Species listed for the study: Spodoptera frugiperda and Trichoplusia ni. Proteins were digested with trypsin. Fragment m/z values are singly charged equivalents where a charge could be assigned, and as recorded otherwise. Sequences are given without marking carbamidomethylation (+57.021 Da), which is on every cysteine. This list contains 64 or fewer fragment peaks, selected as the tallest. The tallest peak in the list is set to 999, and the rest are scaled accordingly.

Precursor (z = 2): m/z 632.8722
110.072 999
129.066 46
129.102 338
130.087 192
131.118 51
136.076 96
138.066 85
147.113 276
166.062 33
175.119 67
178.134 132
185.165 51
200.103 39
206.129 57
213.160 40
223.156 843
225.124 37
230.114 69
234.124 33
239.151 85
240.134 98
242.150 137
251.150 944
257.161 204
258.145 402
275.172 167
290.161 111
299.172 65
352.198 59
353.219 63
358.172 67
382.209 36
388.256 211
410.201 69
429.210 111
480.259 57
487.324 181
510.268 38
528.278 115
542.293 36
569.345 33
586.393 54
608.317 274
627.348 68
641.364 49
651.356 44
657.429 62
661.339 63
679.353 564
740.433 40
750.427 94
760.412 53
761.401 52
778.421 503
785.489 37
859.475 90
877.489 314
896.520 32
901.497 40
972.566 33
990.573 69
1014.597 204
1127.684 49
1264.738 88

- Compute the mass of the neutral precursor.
  Result 1263.730 Da; calc: (m/z − 1.00728) × 2.

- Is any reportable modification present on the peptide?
  Negative.

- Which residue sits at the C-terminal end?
  Lysine, written K.

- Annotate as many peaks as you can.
  147.113 y1 +K; 275.172 y2 +Q; 388.256 y3 +L; 487.324 y4 +V; 586.393 y5 +V; 657.429 y6 +A; 785.489 y7 +Q; 1014.597 y9 +TQ; 1127.684 y10 +L; 251.150 b2 +HL; 352.198 b3 +T; 480.259 b4 +Q; 608.317 b5 +Q; 679.353 b6 +A; 778.421 b7 +V; 877.489 b8 +V; 990.573 b9 +L; 129.102 y1-H2O; 130.087 y1-NH3; 257.161 y2-H2O; 258.145 y2-NH3; 896.520 y8-NH3; 661.339 b6-H2O; 760.412 b7-H2O; 761.401 b7-NH3; 859.475 b8-H2O; 972.566 b9-H2O; 223.156 a2; 651.356 a6; 750.427 a7; 1264.738 precursor; 185.165 internal-VL-CO; 200.103 internal-QA; 213.160 internal-VL; 230.114 internal-TQ; 242.150 internal-LQ; 299.172 internal-QAV; 358.172 internal-TQQ; 429.210 internal-TQQA; 110.072 immonium H

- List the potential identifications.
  {"HLTQQAVVLQK": "99%"}

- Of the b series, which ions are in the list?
  b2, b3, b4, b5, b6, b7, b8 and b9.

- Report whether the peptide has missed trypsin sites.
  There are none.

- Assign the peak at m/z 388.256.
  The signal at m/z 388.256 corresponds to y3, namely the last 3 residues (LQK), charge 1+.